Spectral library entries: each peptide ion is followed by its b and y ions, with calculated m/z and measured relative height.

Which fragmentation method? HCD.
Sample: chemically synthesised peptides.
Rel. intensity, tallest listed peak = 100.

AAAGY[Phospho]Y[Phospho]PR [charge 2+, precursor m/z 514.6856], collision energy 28
143.0815 33 b2
175.1190 10 y1
214.1186 6 b3
272.1717 14 y2
379.6191 9 y4++
408.1299 59 y5++
443.6484 100 y6++
479.1670 10 y7++
515.2014 8 y3
758.2310 16 y4
815.2525 64 y5
886.2896 50 y6
957.3267 2 y7

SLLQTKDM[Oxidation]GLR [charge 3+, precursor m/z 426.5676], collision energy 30
175.1190 19 y1
201.1234 73 b2
288.2030 4 y2
314.2074 5 b3
345.2245 10 y3
368.1945 12 y6++
418.7184 67 y7++
482.7477 31 y8++
492.2599 25 y4
539.2897 100 y9++
595.8317 4 y10++
607.2868 37 y5
735.3818 19 y6
836.4294 53 y7
964.4880 2 y8

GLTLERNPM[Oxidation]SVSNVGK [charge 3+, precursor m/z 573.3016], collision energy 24
147.1128 1 y1
171.1128 17 b2
204.1343 4 y2
272.1605 18 b3
303.2027 1 y3
385.2445 2 b4
417.2456 1 y4
441.2456 1 b8++
467.7368 49 y9++
504.2776 9 y5
514.7633 4 b9++
524.7582 1 y10++
558.2793 2 b10++
602.8088 21 y11++
667.3301 97 y12++
690.3781 18 y7
723.8721 65 y13++
757.8852 1 b14++
774.3959 100 y14++
784.4312 20 b7
837.4135 1 y8
934.4662 2 y9

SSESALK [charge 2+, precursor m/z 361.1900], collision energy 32
147.1128 100 y1
175.0713 40 b2
260.1969 73 y2
304.1139 13 b3
331.2340 29 y3
418.2660 94 y4
462.1831 16 b5
547.3086 70 y5
634.3406 59 y6

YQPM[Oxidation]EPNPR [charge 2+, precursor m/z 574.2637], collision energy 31
272.1717 4 y2
292.1292 26 b2
428.7027 90 y7++
483.2674 28 y4
612.3100 15 y5
759.3454 9 y6
856.3982 100 y7

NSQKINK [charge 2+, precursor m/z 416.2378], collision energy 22
147.1128 47 y1
202.0822 38 b2
261.1557 38 y2
315.7003 4 y5++
330.1408 11 b3
359.2163 100 y6++
374.2398 30 y3
458.2358 5 b4
502.3347 34 y4
571.3198 24 b5
630.3933 61 y5
685.3628 36 b6
717.4254 37 y6